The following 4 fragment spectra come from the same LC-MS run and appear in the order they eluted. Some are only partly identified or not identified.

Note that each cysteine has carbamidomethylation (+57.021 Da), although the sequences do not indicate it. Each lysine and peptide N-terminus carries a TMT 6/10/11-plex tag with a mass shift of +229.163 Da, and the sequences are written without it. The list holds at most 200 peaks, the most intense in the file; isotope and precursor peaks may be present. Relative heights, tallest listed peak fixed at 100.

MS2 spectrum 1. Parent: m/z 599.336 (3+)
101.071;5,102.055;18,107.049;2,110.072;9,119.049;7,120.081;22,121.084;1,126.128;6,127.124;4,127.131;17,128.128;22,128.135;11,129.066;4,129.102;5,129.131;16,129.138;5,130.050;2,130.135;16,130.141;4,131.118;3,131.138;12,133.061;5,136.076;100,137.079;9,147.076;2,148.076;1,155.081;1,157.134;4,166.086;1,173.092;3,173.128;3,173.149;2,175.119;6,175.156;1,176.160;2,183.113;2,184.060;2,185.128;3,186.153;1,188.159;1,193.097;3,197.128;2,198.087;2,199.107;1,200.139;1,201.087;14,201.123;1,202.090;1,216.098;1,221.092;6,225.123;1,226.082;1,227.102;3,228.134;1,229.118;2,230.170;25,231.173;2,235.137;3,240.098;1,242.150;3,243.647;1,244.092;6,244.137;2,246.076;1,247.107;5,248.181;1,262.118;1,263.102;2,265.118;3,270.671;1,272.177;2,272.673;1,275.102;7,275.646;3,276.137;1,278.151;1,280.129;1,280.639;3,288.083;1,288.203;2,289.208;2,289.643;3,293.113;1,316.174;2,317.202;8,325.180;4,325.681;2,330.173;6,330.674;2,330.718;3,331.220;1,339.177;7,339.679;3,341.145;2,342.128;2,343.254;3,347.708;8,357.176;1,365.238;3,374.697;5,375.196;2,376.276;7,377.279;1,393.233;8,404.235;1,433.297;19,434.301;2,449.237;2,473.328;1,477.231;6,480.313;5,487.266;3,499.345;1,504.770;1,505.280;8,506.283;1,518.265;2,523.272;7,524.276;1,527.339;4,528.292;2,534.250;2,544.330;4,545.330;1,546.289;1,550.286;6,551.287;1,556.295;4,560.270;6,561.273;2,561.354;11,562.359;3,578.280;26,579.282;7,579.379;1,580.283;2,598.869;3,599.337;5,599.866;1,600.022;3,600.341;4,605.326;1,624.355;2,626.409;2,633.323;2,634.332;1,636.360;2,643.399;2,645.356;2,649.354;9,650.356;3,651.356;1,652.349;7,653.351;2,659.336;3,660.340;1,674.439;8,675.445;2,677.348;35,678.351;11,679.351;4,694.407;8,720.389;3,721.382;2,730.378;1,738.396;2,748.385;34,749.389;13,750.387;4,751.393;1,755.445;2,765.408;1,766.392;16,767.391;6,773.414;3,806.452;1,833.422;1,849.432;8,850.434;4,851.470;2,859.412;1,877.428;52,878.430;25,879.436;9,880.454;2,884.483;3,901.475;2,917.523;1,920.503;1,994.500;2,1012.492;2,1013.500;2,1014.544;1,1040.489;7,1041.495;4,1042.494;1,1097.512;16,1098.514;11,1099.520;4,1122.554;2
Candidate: SSTFNLN(+0.98)QLQGK 85%
Fragment annotation:
101.071	imm Q
120.081	imm F
121.084	imm F iso1
126.128	reporter ion
127.124	reporter ion
127.131	reporter ion
128.128	reporter ion
128.135	reporter ion
129.131	reporter ion
129.138	reporter ion
130.135	reporter ion
130.141	reporter ion
131.138	reporter ion
230.170	whole tag
231.173	whole tag iso1
289.208	a1
317.202	b1
357.176	internal-LN(+0.98)Q
376.276	y1
377.279	y1 iso1
404.235	b2
433.297	y2
434.301	y2 iso1
487.266	b3-18
505.280	b3
506.283	b3 iso1
544.330	y3-17
545.330	y3-17 iso1
561.354	y3
562.359	y3 iso1
599.337	prec^3
624.355	a4
652.349	b4
653.351	b4 iso1
674.439	y4
675.445	y4 iso1
738.396	a5
748.385	b5-18
749.389	b5-18 iso1
750.387	b5-18 iso2
751.393	b5-18 iso3
766.392	b5
767.391	b5 iso1
917.523	y6
994.500	b7
1122.554	b8

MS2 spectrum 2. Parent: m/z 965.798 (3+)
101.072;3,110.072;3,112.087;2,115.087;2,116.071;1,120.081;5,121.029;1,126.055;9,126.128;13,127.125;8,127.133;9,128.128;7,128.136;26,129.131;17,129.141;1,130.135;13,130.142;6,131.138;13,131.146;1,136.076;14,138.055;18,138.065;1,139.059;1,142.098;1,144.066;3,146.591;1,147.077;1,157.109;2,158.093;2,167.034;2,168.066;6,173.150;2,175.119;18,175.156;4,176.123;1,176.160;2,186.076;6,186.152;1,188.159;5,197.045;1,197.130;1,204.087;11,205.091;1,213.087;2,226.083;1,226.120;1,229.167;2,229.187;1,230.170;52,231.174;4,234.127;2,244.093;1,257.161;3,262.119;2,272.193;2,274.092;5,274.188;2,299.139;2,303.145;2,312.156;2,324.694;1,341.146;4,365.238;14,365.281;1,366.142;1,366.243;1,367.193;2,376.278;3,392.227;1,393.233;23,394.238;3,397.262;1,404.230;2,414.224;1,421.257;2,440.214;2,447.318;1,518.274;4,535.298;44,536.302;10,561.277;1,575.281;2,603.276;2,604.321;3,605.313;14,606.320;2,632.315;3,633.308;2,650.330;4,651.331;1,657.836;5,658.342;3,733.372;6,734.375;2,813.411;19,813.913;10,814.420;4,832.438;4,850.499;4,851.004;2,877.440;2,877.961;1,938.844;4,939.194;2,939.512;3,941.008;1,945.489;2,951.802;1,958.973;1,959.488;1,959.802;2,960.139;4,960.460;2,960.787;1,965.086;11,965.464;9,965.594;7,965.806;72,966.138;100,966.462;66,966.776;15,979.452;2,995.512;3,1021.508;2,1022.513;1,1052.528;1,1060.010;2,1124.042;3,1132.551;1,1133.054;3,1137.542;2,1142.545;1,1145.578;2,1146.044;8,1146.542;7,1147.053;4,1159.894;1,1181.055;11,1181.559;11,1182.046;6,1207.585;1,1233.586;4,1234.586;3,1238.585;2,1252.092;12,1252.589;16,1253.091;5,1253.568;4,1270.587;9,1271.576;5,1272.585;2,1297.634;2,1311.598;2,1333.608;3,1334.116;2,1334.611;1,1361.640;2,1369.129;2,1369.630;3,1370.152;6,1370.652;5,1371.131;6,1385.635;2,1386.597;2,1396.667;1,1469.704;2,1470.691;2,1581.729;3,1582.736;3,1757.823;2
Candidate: YPDQVYYRPVDQYSNQN(+0.98)NFVR 98%
Fragment annotation:
101.072	imm Q
112.087	imm R-17
120.081	imm F
126.128	reporter ion
127.125	reporter ion
127.133	reporter ion
128.128	reporter ion
128.136	reporter ion
129.131	reporter ion
129.141	reporter ion
130.135	reporter ion
130.142	reporter ion
131.138	reporter ion
131.146	reporter ion
136.076	imm Y
157.109	y1-18
158.093	y1-17
175.119	y1
176.123	y1 iso1
197.130	internal-PV
213.087	internal-PD
230.170	whole tag
231.174	whole tag iso1
244.093	internal-DQ
257.161	y2-17
262.119	internal-NF
274.188	y2
312.156	internal-PVD
341.146	internal-PDQ
365.238	a1
366.243	a1 iso1
393.233	b1
394.238	b1 iso1
404.230	y3-17
421.257	y3
440.214	internal-PDQV
518.274	y4-17
535.298	y4
536.302	y4 iso1
603.276	internal-PDQVY
605.313	b3
606.320	b3 iso1
650.330	y5
651.331	y5 iso1
657.836	b8^2
658.342	b8^2 iso1
733.372	b4
734.375	b4 iso1
813.411	b11^2
813.913	b11^2 iso1
814.420	b11^2 iso2
832.438	b5
877.440	b12^2
958.973	b13^2
959.802	prec-18^3
960.139	prec-18^3 iso1
965.806	prec^3
966.138	prec^3 iso1
979.452	y8
995.512	b6
1137.542	y18-17^2
1146.044	y18^2
1146.542	y18^2 iso1
1147.053	y18^2 iso2
1181.055	b17^2
1181.559	b17^2 iso1
1252.092	y20^2
1252.589	y20^2 iso1
1253.091	y20^2 iso2
1253.568	y10-17
1270.587	y10
1297.634	b8-17
1311.598	b19^2
1581.729	y13
1582.736	y13 iso1

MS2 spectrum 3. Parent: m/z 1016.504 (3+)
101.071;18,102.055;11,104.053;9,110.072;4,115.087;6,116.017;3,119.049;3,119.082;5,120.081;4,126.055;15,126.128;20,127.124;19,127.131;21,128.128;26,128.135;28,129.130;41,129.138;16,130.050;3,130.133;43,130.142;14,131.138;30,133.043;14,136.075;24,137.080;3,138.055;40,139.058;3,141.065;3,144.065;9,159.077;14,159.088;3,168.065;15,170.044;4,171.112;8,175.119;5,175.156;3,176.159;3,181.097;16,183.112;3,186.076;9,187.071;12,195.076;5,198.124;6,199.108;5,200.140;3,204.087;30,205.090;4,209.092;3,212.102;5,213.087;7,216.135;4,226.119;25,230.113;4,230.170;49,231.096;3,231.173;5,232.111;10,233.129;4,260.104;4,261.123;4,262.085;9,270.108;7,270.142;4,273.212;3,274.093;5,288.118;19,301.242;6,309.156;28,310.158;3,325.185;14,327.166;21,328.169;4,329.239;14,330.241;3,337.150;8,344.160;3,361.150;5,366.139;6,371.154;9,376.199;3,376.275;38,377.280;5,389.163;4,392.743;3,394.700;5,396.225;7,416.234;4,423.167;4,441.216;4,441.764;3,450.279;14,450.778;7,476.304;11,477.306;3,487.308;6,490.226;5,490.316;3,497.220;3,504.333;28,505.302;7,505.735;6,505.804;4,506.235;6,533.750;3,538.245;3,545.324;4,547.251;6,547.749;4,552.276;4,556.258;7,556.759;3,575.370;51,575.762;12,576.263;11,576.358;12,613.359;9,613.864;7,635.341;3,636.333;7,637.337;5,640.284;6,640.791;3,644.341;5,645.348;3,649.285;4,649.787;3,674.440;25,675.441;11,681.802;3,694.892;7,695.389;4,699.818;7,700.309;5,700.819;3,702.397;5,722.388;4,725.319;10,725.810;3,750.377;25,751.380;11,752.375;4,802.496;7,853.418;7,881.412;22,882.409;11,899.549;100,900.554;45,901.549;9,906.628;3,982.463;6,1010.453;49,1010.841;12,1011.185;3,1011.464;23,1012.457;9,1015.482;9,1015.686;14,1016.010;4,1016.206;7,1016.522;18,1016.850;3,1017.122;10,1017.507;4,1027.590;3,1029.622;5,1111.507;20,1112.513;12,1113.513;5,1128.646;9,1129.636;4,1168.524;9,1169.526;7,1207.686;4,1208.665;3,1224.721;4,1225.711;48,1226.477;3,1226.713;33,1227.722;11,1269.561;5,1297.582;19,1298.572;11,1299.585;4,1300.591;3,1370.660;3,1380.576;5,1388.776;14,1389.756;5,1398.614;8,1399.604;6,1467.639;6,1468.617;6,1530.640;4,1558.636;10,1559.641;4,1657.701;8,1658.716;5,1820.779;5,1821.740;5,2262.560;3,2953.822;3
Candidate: VFCNMETGETCVYPTQPQVAQK isolated at M+2 99%
Fragment annotation:
101.071	imm Q
102.055	imm E
104.053	imm M
120.081	imm F
126.128	reporter ion
127.124	reporter ion
127.131	reporter ion
128.128	reporter ion
128.135	reporter ion
129.130	reporter ion
129.138	reporter ion
130.133	reporter ion
130.142	reporter ion
131.138	reporter ion
133.043	imm C(cam)
136.075	imm Y
137.080	imm Y iso1
141.065	internal-TG-18
159.077	internal-TG
171.112	internal-VA
181.097	internal-PT-18
187.071	internal-GE
198.124	internal-QP-28
199.108	internal-PT
212.102	internal-TQ-18
213.087	internal-ET-18
226.119	internal-QP
230.113	internal-TQ
230.170	whole tag
231.096	internal-ET
231.173	whole tag iso1
232.111	internal-CV-28
233.129	internal-YP-28
260.104	internal-CV
261.123	internal-YP
262.085	internal-TC
270.108	internal-ETG-18
288.118	internal-ETG
301.242	a1
309.156	internal-PTQ-18
310.158	internal-PTQ-18 iso1
325.185	internal-PQV
327.166	internal-PTQ
328.169	internal-PTQ iso1
329.239	b1
330.241	b1 iso1
361.150	internal-TCV
376.275	y1
377.280	y1 iso1
389.163	internal-TGET
396.225	internal-PQVA
423.167	internal-CVY
441.764	y6-17^2
450.279	y6^2
450.778	y6^2 iso1
476.304	b2
477.306	b2 iso1
487.308	y2-17
490.226	internal-YPTQ
504.333	y2
552.276	internal-PTQPQ
575.370	y3
613.359	y9^2
613.864	y9^2 iso1
636.333	b3
637.337	b3 iso1
674.440	y4
675.441	y4 iso1
694.892	y10^2
695.389	y10^2 iso1
722.388	a4
750.377	b4
751.380	b4 iso1
802.496	y5
853.418	a5
881.412	b5
882.409	b5 iso1
899.549	y6
900.554	y6 iso1
901.549	y6 iso2
982.463	a6
1010.453	b6
1011.464	b6 iso1
1027.590	y7
1111.507	b7
1112.513	b7 iso1
1113.513	b7 iso2
1128.646	y8
1168.524	b8
1169.526	b8 iso1
1207.686	y9-18
1208.665	y9-17
1225.711	y9
1226.713	y9 iso1
1227.722	y9 iso2
1297.582	b9
1388.776	y10
1398.614	b10
1558.636	b11
1559.641	b11 iso1
1657.701	b12
1658.716	b12 iso1
1820.779	b13

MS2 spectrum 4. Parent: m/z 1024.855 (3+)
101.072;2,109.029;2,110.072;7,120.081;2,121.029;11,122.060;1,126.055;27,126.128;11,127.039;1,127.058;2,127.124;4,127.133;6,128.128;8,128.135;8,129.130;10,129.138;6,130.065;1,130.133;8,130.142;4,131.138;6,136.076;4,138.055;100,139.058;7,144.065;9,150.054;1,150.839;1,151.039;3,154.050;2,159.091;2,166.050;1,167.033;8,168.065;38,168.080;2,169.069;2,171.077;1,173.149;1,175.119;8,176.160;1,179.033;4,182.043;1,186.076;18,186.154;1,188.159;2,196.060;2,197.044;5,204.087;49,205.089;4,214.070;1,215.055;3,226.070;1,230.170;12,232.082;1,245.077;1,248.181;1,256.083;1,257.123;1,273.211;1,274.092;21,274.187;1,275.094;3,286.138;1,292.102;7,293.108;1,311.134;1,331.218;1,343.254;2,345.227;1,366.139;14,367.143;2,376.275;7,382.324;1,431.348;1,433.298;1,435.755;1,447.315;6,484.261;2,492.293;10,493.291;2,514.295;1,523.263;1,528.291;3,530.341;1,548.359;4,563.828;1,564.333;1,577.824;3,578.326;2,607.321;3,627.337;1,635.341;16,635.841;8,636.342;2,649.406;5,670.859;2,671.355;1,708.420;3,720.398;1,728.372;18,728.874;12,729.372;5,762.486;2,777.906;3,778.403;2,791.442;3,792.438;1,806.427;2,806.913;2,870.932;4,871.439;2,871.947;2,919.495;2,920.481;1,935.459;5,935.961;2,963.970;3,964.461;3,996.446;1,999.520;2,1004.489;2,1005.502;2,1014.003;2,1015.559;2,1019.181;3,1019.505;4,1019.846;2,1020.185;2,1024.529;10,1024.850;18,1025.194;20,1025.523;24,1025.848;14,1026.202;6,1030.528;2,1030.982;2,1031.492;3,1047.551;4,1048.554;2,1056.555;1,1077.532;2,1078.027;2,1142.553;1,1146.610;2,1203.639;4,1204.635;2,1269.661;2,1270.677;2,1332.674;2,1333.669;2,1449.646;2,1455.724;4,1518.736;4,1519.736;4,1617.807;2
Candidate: GSRP(+15.99)GAVGGAVDADVGEEGVQQALDFAVR 65%
Fragment annotation:
101.072	imm Q
120.081	imm F
126.128	reporter ion
127.124	reporter ion
127.133	reporter ion
128.128	reporter ion
128.135	reporter ion
129.130	reporter ion
129.138	reporter ion
130.133	reporter ion
130.142	reporter ion
131.138	reporter ion
175.119	y1
230.170	whole tag
274.187	y2
286.138	internal-AVD
345.227	y3
435.755	b7^2
484.261	b9-17^2
492.293	y4
528.291	b10^2
577.824	b11^2
578.326	b11^2 iso1
607.321	y5
635.341	b12^2
635.841	b12^2 iso1
636.342	b12^2 iso2
670.859	b13^2
671.355	b13^2 iso1
720.398	y6
728.372	b14^2
728.874	b14^2 iso1
729.372	b14^2 iso2
777.906	b15^2
778.403	b15^2 iso1
791.442	y7
806.427	b16^2
870.932	b17^2
871.439	b17^2 iso1
871.947	b17^2 iso2
919.495	y8
935.459	b18^2
935.961	b18^2 iso1
963.970	b19^2
1004.489	b20-18^2
1019.181	prec-17^3
1024.850	prec^3
1030.528	y9-17
1047.551	y9
1048.554	y9 iso1
1077.532	b21^2
1078.027	b21^2 iso1
1142.553	y23-18^2
1146.610	y10
1203.639	y11
1204.635	y11 iso1
1269.661	b12
1332.674	y12
1333.669	y12 iso1
1455.724	b14
1518.736	y14
1519.736	y14 iso1
1617.807	y15

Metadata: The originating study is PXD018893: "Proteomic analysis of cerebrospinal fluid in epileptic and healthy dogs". Species of origin: Canis lupus familiaris. Conditions of this sample: material: cerebrospinal fluid. Peptides were produced with trypsin as the protease. The instrument in this experiment was Q Exactive Plus.